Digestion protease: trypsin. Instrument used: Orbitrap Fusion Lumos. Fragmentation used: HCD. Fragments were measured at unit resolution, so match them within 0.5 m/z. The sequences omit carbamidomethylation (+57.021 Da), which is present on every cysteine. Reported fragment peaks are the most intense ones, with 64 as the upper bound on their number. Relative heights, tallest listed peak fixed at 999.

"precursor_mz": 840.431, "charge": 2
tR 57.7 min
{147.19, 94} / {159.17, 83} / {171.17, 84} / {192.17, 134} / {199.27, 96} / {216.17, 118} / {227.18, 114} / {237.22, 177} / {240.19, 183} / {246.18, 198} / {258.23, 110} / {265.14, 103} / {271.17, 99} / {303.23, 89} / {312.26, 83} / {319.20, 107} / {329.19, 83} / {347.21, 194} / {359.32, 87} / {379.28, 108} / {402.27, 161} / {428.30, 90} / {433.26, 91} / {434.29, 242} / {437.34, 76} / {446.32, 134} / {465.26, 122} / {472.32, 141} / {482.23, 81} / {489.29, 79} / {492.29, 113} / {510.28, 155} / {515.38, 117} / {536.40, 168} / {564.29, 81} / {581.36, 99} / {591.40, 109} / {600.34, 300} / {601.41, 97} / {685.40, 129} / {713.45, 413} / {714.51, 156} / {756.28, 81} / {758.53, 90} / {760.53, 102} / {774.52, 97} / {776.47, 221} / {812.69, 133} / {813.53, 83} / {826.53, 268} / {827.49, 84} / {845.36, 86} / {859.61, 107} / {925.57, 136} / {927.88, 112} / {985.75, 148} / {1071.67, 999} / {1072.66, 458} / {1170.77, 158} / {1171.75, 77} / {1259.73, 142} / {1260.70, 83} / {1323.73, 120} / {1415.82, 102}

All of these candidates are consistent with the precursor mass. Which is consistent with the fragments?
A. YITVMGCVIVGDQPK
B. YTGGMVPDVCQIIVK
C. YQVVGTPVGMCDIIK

B.

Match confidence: 99%
Explained peaks:
mz,ion
147.19,y1
237.22,a2
246.18,y2
265.14,b2
359.32,y3
379.28,b4
472.32,y4
482.23,a5
492.29,b5-H2O
510.28,b5
536.40,y9++
581.36,a6
591.40,b6-H2O
600.34,y5
601.41,y5 iso1
760.53,y6
859.61,y7
1071.67,y9
1072.66,y9 iso1
1170.77,y10
1171.75,y10 iso1
1415.82,y13